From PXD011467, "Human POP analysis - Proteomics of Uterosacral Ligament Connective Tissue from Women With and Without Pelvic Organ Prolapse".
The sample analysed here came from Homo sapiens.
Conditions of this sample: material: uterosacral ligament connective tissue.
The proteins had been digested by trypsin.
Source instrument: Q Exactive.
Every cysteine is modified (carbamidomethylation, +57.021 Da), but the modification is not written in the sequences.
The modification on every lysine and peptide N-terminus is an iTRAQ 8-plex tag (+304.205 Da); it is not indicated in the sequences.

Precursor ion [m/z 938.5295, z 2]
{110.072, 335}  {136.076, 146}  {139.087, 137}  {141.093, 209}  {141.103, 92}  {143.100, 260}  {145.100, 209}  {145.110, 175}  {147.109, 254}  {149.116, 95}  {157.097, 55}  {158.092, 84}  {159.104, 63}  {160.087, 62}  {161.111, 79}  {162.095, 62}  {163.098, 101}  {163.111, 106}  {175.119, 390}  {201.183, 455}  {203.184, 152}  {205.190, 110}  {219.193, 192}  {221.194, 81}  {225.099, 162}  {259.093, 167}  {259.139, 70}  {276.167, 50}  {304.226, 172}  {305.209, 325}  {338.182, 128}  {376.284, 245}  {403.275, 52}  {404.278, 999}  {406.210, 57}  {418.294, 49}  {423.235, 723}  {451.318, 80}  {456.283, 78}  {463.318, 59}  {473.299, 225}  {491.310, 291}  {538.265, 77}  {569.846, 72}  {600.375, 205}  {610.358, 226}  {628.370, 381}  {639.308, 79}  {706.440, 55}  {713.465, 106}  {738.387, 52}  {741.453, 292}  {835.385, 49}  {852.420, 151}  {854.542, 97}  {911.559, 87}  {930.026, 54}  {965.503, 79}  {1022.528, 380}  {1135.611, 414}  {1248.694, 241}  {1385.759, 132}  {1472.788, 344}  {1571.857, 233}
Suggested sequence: VSHLLGINVTDFTR, confident, 99%
Modifications: only the fixed ones
Theoretical neutral mass: 1875.0521 Da
Precursor mass error: -4.1 ppm
Bonds covered: 13 of 13
Protein: Myosin-9 (MYH9, P35579)
Organism: Homo sapiens
Measured neutral mass: 1875.044 Da
Fragment ions: 175.12 is y1 +R, 276.17 is y2 +T, 423.24 is y3 +F, 538.27 is y4 +D, 639.31 is y5 +T, 738.39 is y6 +V, 852.42 is y7 +N, 965.50 is y8 +I, 1022.53 is y9 +G, 1135.61 is y10 +L, 1248.69 is y11 +L, 1385.76 is y12 +H, 1472.79 is y13 +S, 404.28 is b1 +V, 491.31 is b2 +S, 628.37 is b3 +H, 741.45 is b4 +L, 854.54 is b5 +L, 911.56 is b6 +G, 569.85 is b8(2+) +IN, 158.09 is y1-NH3, 259.14 is y2-NH3, 406.21 is y3-NH3, 835.39 is y7-NH3, 473.30 is b2-H2O, 610.36 is b3-H2O, 376.28 is a1, 463.32 is a2, 600.38 is a3, 713.47 is a4, 930.03 is precursor-NH3(2+), 225.10 is internal SH, 338.18 is internal SHL, 110.07 is imm(H)